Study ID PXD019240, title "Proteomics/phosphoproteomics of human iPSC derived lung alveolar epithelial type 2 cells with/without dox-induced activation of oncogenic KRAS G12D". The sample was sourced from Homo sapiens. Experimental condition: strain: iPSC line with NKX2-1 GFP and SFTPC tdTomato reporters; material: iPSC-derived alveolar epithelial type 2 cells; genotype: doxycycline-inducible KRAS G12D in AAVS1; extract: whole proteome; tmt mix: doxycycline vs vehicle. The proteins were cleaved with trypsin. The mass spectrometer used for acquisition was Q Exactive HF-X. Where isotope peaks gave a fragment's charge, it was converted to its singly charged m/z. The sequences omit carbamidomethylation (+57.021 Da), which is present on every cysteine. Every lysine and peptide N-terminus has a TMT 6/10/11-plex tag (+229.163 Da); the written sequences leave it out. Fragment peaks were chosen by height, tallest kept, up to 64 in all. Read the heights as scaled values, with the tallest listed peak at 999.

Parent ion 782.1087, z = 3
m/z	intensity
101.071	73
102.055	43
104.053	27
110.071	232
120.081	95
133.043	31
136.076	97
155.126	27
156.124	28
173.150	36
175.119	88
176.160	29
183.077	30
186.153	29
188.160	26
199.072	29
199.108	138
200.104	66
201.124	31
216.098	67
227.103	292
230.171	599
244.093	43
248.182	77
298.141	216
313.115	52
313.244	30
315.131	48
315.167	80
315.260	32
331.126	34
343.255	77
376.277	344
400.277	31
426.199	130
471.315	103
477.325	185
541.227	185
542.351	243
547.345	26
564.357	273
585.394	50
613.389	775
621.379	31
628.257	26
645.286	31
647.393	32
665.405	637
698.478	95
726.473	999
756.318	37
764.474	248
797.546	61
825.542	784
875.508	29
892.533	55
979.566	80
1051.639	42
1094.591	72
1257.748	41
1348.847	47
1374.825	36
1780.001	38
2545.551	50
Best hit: LGAAALVPEAQDSQVTSTK (almost certain)
Modified residues: only the fixed ones
Molecular formula: C96[13C]8H176N24[15N]2O34
Error: -0.4 ppm
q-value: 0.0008
Protein match: Uncharacterized protein C19orf47 (C19orf47, Q8N9M1)
Organism: Homo sapiens
Matched peaks:
* 726.473 = b6
* 825.542 = b7
* 613.389 = b5
* 665.405 = y4
* 230.171 = intact tag
* 376.277 = y1
* 227.103 = internal PE
* 564.357 = y3
* 764.474 = y5
* 542.351 = b4
* 298.141 = internal PEA
* 541.227 = internal PEAQD
* 477.325 = y2
* 199.108 = internal PE-CO
* 426.199 = internal PEAQ
* 471.315 = b3
* 698.478 = a6
* 315.167 = internal SQV
* 979.566 = y7
* 343.255 = b1
* 101.071 = Q immonium
* 1094.591 = y8
* 216.098 = internal SQ
* 200.104 = internal AQ
* 797.546 = a7
* 892.533 = y6
* 313.115 = internal QDS-H2O
* 585.394 = a5
* 315.131 = internal AQD
* 102.055 = E immonium
* 244.093 = internal QD
* 1051.639 = b9
* 331.126 = internal QDS
* 647.393 = y4-H2O
* 315.260 = a1
* 201.124 = internal VT
* 400.277 = b2
* 875.508 = y6-NH3
* 628.257 = internal PEAQDS